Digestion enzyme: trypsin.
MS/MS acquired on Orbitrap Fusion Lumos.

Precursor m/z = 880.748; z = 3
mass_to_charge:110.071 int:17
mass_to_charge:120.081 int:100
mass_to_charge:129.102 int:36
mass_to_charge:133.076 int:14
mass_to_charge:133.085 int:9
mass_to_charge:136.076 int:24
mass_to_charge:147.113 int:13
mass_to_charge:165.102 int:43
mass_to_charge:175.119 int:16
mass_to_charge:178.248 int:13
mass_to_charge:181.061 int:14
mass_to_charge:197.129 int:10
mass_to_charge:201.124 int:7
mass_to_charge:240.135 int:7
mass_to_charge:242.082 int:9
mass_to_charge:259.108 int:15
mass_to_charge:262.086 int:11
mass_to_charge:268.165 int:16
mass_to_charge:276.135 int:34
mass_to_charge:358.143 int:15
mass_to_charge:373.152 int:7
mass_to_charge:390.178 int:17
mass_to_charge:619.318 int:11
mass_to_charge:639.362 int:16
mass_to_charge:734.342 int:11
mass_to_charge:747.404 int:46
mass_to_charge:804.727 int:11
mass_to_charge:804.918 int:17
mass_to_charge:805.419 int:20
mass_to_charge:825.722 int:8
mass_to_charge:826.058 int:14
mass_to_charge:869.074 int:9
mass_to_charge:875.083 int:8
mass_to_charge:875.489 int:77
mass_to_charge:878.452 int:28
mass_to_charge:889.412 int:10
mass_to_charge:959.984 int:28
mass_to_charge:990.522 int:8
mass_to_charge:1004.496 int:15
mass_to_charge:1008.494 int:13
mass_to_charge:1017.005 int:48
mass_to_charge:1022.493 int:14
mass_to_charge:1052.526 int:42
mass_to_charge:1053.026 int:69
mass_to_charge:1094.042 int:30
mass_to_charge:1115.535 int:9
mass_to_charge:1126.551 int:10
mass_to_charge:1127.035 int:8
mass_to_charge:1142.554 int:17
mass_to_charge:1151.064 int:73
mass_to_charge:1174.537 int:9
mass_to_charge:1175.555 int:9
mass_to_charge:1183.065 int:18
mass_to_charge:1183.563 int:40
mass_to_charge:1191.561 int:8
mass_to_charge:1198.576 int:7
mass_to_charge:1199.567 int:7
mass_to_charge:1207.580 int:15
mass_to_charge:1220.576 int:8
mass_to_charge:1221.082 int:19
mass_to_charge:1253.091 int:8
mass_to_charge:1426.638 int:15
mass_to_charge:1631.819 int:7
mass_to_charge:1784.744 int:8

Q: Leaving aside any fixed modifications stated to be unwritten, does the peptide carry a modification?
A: Yes, the peptide is modified: oxidation on M4.

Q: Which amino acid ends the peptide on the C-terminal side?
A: Arginine [R].

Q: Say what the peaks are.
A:
175.12	y1 +R
639.36	y5
875.49	y7 +HV
990.52	y8 +D
747.40	y12^2
804.92	y13^2 +D
878.45	y14^2 +F
959.98	y15^2 +Y
1017.01	y16^2 +N
1052.53	y17^2 +A
1183.07	y19^2 +NM(ox)
276.14	b2 +FQ
390.18	b3 +N
1008.49	y16-NH3^2
1151.06	y19-CH4SO^2
259.11	b2-NH3
373.15	b3-NH3
875.08	precursor-NH3^3
262.09	internal-NM(ox)
110.07	imm. H
120.08	imm. F
136.08	imm. Y
805.42	y13^2 M+1
1053.03	y17^2 M+1
1183.56	y19^2 M+1

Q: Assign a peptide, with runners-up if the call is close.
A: {"FQNM(ox)ANYFDAYRIDHVLGFFR": "90%"}

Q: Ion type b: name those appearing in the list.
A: b2 and b3.